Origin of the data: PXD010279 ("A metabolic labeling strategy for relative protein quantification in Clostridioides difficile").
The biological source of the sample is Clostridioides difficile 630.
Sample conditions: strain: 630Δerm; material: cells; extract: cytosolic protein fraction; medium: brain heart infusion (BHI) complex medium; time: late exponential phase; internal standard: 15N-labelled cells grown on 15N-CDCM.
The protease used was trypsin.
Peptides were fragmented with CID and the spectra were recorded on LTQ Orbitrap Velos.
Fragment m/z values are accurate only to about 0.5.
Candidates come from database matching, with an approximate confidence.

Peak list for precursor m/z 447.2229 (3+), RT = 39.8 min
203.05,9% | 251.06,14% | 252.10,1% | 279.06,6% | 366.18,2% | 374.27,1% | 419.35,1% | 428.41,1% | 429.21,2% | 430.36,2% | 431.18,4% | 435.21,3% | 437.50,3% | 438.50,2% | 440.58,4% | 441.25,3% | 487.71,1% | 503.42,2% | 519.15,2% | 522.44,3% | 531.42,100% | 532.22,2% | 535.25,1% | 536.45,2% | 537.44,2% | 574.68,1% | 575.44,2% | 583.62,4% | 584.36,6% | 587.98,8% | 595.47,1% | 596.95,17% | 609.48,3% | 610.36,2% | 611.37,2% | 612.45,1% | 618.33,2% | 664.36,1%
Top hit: FMSDKLDEAGVK
Confidence in the match: very strong
Mods: none | Chemical formula: C58H94N14O20S | Monoisotopic mass: 1338.6490 Da | Error: -1.6 ppm | Intensity explained: 65% | Backbone bonds with an ion: 4 of 11 | Protein: Alanine racemase (alr2, Q180W0) | Measured neutral mass: 1338.647 Da | Residues the ladder does not order: S3-D4, L6-K12
Annotation:
y_8 2+ 430.36
y_10 2+ 531.42
y_11 2+ 596.95
b_2 279.06
b_5 609.48
y_10-H2O 2+ 522.44
a_2 251.06